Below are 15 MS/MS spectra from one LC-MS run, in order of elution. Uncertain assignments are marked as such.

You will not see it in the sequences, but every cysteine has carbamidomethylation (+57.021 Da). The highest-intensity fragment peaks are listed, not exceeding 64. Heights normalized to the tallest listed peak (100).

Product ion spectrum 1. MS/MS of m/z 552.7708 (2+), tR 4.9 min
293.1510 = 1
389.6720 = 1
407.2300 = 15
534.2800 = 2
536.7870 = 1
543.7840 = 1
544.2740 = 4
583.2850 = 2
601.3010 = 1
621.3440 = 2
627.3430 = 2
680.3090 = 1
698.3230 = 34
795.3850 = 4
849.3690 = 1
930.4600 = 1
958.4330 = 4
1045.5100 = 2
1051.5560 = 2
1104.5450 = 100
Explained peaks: 407.23 = y3 | 583.29 = b6 | 698.32 = b7 | 795.39 = b8 | 958.43 = b9 | 293.15 = y2-NH3 | 680.31 = b7-H2O | 389.67 = b8-NH3^2+ | 1104.55 = prec
Sequences that fit:
1. RPASNGDPYK: 0.90
Cleavages seen: 4 of 9

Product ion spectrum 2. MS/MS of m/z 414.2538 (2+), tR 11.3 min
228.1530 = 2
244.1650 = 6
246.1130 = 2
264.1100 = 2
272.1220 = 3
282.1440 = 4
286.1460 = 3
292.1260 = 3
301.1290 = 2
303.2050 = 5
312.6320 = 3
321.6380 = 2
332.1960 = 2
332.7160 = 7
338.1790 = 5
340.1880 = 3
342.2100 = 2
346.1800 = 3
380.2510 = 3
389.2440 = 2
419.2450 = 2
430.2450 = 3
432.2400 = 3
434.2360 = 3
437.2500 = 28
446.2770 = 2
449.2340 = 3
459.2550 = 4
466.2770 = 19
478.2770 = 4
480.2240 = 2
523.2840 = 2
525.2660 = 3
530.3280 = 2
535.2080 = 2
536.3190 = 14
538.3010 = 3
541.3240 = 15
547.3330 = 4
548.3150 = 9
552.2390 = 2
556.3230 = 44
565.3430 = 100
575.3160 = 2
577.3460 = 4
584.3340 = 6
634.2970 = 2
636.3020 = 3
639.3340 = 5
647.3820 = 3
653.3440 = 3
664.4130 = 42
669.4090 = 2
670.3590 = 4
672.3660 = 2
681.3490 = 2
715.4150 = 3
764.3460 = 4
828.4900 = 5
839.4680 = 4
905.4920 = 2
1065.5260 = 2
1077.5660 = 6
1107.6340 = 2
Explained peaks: 244.17 = y2 | 541.32 = y5 | 584.33 = b6 | 332.20 = b7-H2O^2+
Sequences that fit:
1. ASKPSIPK: 0.80

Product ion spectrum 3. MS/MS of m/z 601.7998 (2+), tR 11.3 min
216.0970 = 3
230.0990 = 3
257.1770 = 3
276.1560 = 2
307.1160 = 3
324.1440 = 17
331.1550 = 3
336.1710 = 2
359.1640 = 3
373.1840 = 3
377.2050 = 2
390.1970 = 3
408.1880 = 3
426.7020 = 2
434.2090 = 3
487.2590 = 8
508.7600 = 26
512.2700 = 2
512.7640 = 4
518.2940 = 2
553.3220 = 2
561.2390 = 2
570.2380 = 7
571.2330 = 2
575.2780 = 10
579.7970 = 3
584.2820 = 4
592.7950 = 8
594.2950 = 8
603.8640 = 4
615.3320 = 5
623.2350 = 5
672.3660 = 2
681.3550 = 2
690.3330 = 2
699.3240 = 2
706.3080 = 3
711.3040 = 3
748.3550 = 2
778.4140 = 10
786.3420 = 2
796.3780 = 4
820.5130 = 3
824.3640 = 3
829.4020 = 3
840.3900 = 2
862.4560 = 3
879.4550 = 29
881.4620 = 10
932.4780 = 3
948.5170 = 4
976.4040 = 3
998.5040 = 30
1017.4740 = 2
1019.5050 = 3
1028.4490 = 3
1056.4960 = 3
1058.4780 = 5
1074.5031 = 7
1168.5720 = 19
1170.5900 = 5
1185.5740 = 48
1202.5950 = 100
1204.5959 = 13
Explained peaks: 276.16 = y2 | 390.20 = y3 | 487.26 = y4 | 778.41 = y6 | 879.46 = y7 | 508.76 = y8^2+ | 324.14 = b2 | 1056.50 = b8 | 998.50 = y8-H2O | 570.24 = b4-H2O | 699.32 = b5-NH3 | 796.38 = b6-NH3 | 592.80 = prec-H2O^2+ | 1202.60 = prec
Sequences that fit:
1. WHTYKPNEK: 0.99
Cleavages seen: 7 of 8; Organism: Flavobacterium johnsoniae

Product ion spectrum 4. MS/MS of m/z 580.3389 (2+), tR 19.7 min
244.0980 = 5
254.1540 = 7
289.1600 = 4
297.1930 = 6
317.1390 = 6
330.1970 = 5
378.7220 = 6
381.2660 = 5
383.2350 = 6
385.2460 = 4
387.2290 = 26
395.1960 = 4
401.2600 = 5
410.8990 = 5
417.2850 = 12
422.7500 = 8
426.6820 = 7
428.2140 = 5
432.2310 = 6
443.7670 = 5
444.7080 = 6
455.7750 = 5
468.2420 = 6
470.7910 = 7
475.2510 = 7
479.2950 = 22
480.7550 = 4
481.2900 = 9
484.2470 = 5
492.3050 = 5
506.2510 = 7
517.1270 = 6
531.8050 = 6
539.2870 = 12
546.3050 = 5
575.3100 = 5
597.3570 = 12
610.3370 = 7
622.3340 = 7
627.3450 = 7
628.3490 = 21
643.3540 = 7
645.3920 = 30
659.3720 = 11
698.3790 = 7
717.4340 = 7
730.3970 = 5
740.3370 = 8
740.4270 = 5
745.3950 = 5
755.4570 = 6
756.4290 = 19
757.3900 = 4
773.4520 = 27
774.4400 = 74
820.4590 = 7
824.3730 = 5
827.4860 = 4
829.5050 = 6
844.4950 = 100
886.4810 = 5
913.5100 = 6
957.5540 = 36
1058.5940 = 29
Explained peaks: 417.29 = y4 | 645.39 = y6 | 773.45 = y7 | 844.50 = y8 | 422.75 = y8^2+ | 957.55 = y9 | 479.30 = y9^2+ | 387.23 = b4 | 755.46 = y7-H2O | 756.43 = y7-NH3 | 378.72 = y7-NH3^2+ | 428.21 = internal LAQD
Sequences that fit:
1. TTLAQDIKAAK: 0.99
Cleavages seen: 5 of 10; Organism: Flavobacterium johnsoniae

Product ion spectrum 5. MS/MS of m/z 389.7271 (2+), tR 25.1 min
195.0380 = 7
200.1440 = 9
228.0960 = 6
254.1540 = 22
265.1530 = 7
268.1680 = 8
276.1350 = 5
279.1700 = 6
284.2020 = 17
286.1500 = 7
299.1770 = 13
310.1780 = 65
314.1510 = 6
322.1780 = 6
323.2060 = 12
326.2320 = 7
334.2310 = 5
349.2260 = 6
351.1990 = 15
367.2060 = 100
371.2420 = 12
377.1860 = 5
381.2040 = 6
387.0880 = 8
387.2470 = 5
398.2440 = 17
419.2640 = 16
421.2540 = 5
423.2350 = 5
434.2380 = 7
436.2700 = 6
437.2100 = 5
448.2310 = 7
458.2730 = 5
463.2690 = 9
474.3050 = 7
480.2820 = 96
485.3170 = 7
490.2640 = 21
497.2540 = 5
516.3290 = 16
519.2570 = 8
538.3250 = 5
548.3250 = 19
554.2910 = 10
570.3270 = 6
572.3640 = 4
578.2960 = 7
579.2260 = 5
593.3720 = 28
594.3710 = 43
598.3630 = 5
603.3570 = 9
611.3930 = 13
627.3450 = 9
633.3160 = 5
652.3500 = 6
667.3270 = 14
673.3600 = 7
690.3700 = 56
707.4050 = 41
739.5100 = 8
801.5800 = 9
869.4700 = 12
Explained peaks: 310.18 = y2 | 367.21 = y3 | 480.28 = y4 | 593.37 = y5 | 707.41 = y6 | 299.18 = b3 | 690.37 = y6-NH3 | 398.24 = internal NLLG
Sequences that fit:
1. ANLLGYK: 0.90
Cleavages seen: 5 of 6

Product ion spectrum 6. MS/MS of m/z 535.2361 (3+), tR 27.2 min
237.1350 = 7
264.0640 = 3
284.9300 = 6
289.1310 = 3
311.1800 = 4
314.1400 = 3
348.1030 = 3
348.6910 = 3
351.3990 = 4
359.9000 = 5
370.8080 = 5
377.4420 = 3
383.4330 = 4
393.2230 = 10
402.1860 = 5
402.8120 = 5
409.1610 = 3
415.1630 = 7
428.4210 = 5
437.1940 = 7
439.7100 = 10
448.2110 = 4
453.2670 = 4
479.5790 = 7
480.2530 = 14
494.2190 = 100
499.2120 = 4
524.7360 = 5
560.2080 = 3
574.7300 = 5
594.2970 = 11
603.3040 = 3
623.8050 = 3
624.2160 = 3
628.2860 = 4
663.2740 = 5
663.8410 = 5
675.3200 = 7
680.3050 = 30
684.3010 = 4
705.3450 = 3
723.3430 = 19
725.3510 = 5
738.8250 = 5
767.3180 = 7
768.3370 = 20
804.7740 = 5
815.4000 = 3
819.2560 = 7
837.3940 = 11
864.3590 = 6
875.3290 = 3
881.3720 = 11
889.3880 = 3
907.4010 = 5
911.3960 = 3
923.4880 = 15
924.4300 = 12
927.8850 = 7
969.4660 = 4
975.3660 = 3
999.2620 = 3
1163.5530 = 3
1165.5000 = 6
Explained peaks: 437.19 = y3 | 494.22 = y4 | 680.31 = y5 | 767.32 = y6 | 881.37 = y7 | 684.30 = y12^2+ | 237.14 = b2 | 393.22 = b4 | 480.25 = b5 | 594.30 = b6 | 723.34 = b7 | 837.39 = b8 | 924.43 = b9 | 289.13 = y2-NH3 | 663.27 = y5-NH3 | 864.36 = y7-NH3 | 705.35 = b7-H2O | 907.40 = b9-NH3
Sequences that fit:
1. HVGVSNENSWGMMR: 0.90
Cleavages seen: 9 of 13

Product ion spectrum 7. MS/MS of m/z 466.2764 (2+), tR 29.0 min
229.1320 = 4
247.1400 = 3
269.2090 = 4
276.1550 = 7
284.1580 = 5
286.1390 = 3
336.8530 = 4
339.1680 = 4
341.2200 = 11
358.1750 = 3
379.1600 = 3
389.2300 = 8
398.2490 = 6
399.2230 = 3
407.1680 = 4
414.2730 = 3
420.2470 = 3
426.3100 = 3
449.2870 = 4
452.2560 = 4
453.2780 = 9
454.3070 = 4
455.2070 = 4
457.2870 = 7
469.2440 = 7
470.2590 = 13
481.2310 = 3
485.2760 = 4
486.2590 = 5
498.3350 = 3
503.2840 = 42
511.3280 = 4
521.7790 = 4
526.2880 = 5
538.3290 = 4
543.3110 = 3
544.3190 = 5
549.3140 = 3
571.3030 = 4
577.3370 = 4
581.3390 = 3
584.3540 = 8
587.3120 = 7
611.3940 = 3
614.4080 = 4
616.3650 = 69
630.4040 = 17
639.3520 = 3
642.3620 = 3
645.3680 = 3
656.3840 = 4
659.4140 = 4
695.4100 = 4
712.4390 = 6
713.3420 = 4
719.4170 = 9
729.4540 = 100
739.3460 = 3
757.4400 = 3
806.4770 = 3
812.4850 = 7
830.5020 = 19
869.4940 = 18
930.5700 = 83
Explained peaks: 276.16 = y2 | 503.28 = y4 | 616.37 = y5 | 729.45 = y6 | 830.50 = y7 | 543.31 = b5 | 485.28 = y4-H2O | 486.26 = y4-NH3 | 812.49 = y7-H2O | 526.29 = b5-NH3 | 341.22 = internal IIN | 470.26 = internal INLE
Sequences that fit:
1. TTIINLEK: 0.99
Cleavages seen: 6 of 7

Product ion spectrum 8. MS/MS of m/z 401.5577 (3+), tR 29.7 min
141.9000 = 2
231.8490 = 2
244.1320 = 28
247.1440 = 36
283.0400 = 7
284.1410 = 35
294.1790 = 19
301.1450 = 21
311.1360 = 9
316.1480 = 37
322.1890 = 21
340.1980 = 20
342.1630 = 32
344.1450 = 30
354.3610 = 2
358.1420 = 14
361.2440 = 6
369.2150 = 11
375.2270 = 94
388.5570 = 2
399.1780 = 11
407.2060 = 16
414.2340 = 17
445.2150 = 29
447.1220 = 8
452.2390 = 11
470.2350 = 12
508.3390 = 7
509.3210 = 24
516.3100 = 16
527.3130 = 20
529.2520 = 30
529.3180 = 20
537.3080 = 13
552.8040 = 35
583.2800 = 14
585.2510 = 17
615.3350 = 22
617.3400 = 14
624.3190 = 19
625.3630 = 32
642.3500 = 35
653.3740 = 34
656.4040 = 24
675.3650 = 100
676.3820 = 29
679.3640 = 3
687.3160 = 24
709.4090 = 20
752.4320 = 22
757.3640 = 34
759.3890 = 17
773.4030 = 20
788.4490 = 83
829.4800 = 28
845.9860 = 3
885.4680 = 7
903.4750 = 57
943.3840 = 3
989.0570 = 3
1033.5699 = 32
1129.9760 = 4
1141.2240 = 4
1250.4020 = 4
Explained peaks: 375.23 = y3 | 675.37 = y6 | 788.45 = y7 | 903.48 = y8 | 452.24 = y8^2+ | 885.47 = y8-H2O | 316.15 = internal SLD | 344.15 = internal DLD | 414.23 = internal LDGK
Sequences that fit:
1. VSLDLDGKLDK: 0.90
Cleavages seen: 4 of 10; Organism: Flavobacterium johnsoniae

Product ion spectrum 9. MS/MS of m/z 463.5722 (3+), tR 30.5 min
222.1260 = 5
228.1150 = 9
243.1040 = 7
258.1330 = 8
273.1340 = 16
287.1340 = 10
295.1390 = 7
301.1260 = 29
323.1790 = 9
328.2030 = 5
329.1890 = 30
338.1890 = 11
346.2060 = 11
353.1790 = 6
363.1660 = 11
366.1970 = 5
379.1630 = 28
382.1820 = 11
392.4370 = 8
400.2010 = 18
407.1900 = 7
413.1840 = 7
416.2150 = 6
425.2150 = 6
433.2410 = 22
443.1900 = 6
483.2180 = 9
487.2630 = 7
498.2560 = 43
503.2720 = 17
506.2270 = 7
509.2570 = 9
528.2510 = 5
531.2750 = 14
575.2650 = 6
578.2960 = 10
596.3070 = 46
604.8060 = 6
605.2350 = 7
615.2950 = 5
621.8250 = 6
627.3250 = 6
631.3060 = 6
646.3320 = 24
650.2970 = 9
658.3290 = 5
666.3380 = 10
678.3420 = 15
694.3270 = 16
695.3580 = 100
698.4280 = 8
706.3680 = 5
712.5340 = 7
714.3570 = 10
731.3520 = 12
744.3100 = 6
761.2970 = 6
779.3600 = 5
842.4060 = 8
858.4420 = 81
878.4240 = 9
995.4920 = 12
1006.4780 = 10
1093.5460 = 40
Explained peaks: 346.21 = y3 | 433.24 = y4 | 596.31 = y5 | 858.44 = y7 | 995.49 = y8 | 498.26 = y8^2+ | 295.14 = b2 | 531.28 = b4 | 694.33 = b5 | 416.22 = y4-NH3 | 578.30 = y5-H2O | 678.34 = y6-NH3 | 666.34 = a5 | 287.13 = internal SQA | 379.16 = internal YSQ | 400.20 = internal VHY
Sequences that fit:
1. FFVHYVYSQAK: 0.99
Cleavages seen: 7 of 10; Organism: Flavobacterium johnsoniae

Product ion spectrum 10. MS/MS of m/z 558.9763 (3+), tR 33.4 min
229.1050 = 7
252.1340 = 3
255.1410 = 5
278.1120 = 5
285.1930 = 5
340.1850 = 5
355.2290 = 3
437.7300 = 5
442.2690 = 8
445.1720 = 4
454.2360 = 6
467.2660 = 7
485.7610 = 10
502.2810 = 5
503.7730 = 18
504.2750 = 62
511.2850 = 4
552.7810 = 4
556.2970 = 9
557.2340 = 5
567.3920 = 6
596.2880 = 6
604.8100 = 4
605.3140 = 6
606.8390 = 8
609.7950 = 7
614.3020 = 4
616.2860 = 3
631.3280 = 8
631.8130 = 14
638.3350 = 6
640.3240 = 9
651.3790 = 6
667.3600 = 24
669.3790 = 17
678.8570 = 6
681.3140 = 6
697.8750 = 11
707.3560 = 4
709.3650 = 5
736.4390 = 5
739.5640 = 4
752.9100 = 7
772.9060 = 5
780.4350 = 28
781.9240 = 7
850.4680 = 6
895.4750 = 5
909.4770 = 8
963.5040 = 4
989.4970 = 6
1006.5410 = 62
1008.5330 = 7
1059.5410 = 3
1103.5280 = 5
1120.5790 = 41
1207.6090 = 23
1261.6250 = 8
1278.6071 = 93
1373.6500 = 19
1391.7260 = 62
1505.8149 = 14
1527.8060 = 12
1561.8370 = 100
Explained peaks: 667.36 = y5 | 780.44 = y6 | 909.48 = y7 | 1006.54 = y8 | 503.77 = y8^2+ | 1120.58 = y9 | 1207.61 = y10 | 1391.73 = y12 | 752.91 = y13^2+ | 1561.84 = y14 | 895.48 = b9 | 989.50 = y8-NH3 | 1103.53 = y9-NH3 | 1261.63 = y11-NH3 | 772.91 = y14-NH3^2+ | 651.38 = b7-H2O | 340.19 = internal PEL
Sequences that fit:
1. IGLLASNPELYSNKR: 0.99
Cleavages seen: 9 of 14

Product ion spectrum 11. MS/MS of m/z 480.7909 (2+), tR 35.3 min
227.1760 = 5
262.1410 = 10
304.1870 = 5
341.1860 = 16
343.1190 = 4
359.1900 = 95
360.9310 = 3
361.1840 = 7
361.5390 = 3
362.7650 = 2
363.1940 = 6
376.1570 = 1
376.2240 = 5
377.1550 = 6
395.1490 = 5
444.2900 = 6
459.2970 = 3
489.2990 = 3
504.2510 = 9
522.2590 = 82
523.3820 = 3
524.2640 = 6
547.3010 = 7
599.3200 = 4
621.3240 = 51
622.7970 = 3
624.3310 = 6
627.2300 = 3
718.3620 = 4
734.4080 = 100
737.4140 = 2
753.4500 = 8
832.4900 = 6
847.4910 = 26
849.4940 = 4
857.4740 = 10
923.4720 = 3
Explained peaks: 262.14 = y2 | 359.19 = y3 | 522.26 = y4 | 621.32 = y5 | 734.41 = y6 | 847.49 = y7 | 227.18 = b2 | 341.19 = y3-H2O | 504.25 = y4-H2O | 376.22 = internal LVY
Sequences that fit:
1. LILVYPDK: 0.99
Cleavages seen: 6 of 7

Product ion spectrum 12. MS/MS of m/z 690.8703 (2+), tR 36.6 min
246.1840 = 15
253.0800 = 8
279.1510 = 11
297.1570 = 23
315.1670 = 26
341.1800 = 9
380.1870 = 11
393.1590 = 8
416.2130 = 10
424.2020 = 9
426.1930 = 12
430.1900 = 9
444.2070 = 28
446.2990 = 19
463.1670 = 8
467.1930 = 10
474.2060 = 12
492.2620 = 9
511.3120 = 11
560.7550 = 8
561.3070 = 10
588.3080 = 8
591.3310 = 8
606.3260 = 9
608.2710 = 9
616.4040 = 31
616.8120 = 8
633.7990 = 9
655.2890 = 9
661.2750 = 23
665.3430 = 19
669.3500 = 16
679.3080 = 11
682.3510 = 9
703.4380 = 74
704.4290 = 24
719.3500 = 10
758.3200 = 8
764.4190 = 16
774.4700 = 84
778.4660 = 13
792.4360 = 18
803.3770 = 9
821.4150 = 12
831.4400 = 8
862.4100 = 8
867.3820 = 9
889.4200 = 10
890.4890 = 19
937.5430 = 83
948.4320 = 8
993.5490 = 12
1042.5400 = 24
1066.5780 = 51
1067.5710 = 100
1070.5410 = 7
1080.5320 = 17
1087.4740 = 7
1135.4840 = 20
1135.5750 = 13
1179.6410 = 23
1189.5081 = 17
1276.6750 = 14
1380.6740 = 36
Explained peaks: 246.18 = y2 | 446.30 = y4 | 616.40 = y6 | 703.44 = y7 | 774.47 = y8 | 937.54 = y9 | 1066.58 = y10 | 1179.64 = y11 | 315.17 = b3 | 444.21 = b4 | 1135.58 = b11 | 297.16 = b3-H2O | 426.19 = b4-H2O | 661.28 = b6-NH3 | 416.21 = a4 | 682.35 = prec-NH3^2+
Sequences that fit:
1. NSIEYASGLSIVK: 0.99
Cleavages seen: 8 of 12

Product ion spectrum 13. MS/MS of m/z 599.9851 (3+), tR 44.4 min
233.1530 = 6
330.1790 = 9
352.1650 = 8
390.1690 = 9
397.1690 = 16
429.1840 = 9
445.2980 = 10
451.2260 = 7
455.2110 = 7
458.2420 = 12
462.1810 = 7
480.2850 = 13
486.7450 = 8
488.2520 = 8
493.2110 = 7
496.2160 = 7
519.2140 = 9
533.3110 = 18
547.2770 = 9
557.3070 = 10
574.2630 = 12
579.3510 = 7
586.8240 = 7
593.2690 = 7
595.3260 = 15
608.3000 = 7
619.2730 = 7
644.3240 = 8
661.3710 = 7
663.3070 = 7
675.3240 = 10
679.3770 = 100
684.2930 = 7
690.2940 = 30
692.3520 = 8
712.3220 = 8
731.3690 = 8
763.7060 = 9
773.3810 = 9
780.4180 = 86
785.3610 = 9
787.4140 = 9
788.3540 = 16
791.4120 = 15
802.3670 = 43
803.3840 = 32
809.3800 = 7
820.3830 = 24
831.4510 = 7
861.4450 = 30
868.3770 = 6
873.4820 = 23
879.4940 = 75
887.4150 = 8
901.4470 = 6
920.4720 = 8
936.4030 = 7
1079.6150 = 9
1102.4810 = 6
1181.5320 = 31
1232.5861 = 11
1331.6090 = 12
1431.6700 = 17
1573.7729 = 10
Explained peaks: 679.38 = y6 | 780.42 = y7 | 879.49 = y8 | 1079.62 = y10 | 820.38 = b7 | 661.37 = y6-H2O | 595.33 = y11-H2O^2+ | 330.18 = b3-H2O | 802.37 = b7-H2O | 901.45 = b8-H2O
Sequences that fit:
1. ISFNEQTVVTFSGLQK: 0.90
Cleavages seen: 5 of 15

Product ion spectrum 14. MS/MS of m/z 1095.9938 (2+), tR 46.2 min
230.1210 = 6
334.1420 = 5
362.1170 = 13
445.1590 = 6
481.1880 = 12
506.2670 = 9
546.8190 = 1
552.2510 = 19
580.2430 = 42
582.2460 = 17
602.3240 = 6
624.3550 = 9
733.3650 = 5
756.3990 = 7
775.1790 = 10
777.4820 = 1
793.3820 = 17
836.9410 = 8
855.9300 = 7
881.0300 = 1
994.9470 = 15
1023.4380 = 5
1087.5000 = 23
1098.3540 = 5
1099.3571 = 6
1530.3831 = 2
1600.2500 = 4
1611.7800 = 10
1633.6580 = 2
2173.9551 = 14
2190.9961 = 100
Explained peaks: 994.95 = y16^2+ | 334.14 = b3 | 481.19 = b4 | 580.24 = b5 | 506.27 = y4-NH3 | 552.25 = a5 | 1087.50 = prec-NH3^2+ | 2191.00 = prec
Sequences that fit:
1. TTMM(ox)VPDNWSFDQVYNVK: 0.60

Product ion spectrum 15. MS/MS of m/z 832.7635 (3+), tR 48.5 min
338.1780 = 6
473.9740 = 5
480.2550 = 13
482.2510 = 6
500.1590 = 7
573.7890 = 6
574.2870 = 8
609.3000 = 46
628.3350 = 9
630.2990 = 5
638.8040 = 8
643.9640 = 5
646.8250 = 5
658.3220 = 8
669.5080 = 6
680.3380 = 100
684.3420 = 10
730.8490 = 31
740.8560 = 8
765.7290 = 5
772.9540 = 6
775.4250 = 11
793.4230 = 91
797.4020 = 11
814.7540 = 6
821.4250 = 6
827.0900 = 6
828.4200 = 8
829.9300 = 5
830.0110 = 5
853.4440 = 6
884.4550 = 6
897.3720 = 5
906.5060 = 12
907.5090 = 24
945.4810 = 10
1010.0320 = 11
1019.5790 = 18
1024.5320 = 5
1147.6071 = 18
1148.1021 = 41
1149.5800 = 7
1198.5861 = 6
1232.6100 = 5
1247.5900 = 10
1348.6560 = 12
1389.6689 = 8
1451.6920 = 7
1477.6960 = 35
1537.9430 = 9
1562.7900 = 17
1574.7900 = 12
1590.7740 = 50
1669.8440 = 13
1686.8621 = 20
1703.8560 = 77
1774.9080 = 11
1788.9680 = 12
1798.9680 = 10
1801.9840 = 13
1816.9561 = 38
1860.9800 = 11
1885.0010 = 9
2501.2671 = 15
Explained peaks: 338.18 = y2 | 480.26 = y4 | 609.30 = y5 | 680.34 = y6 | 793.42 = y7 | 906.51 = y8 | 1019.58 = y9 | 1147.61 = y20^2+ | 1477.70 = b13 | 1590.77 = b14 | 1703.86 = b15 | 1816.96 = b16 | 775.43 = y7-H2O | 730.85 = b13-NH3^2+ | 1686.86 = b15-NH3 | 1798.97 = b16-H2O | 1562.79 = a14 | 827.09 = prec-NH3^3+ | 1148.10 = y20^2+ iso1
Sequences that fit:
1. TTPFLHVSYSESQLLLAEAAYR: 0.90
Cleavages seen: 8 of 21; Organism: Flavobacterium johnsoniae

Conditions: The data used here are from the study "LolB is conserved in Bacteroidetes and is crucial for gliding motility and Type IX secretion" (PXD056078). Sample species: Flavobacterium johnsoniae. The enzyme used for digestion was trypsin. The measurements were made on timsTOF Pro.